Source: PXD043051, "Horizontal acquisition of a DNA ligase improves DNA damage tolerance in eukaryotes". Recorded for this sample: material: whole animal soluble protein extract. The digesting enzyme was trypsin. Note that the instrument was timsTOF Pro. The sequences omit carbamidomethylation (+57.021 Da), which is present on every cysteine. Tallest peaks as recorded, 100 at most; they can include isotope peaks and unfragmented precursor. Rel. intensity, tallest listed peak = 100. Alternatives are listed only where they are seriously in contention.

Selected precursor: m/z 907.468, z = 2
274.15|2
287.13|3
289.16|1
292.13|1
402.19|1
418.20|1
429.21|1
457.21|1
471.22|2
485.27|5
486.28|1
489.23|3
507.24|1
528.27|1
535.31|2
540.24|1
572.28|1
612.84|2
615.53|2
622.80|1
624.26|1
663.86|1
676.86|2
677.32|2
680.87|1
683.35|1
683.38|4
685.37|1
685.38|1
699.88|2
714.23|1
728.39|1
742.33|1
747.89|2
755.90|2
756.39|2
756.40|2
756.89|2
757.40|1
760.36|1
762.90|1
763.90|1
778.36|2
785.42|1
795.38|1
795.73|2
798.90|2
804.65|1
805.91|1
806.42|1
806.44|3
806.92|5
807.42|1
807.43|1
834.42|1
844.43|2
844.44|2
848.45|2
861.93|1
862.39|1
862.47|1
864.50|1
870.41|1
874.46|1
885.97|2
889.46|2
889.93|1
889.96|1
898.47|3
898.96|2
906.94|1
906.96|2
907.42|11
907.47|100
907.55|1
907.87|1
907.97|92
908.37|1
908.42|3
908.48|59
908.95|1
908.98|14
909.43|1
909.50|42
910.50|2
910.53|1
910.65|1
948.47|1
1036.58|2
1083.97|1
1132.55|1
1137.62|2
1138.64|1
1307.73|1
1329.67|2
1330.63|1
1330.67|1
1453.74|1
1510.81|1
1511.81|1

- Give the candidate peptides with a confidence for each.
  #1 TTTGGATSTQPKPTPPSGK [99%]

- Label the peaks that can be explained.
  287.13 TGGA internal, 418.20 b5, 471.22 b6-H2O, 485.27 y5, 489.23 b6, 572.28 b7-H2O, 612.84 y12++, 677.32 b8, 683.38 y7, 755.90 y16++, 756.40 y16++ iso1, 760.36 b9-H2O, 778.36 b9, 805.91 b17++, 806.42 b17++ iso1, 834.42 b18++, 898.47 prec-H2O++, 898.96 prec-NH3++, 907.47 prec++, 907.97 prec++ iso1, 908.48 prec++ iso2, 908.98 prec++ iso3, 1036.58 y10, 1137.62 y11, 1329.67 b14, 1330.67 b14 iso1, 1453.74 y15, 1510.81 y16, 1511.81 y16 iso1

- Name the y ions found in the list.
  y5, y7, y10, y11, y12, y15 and y16.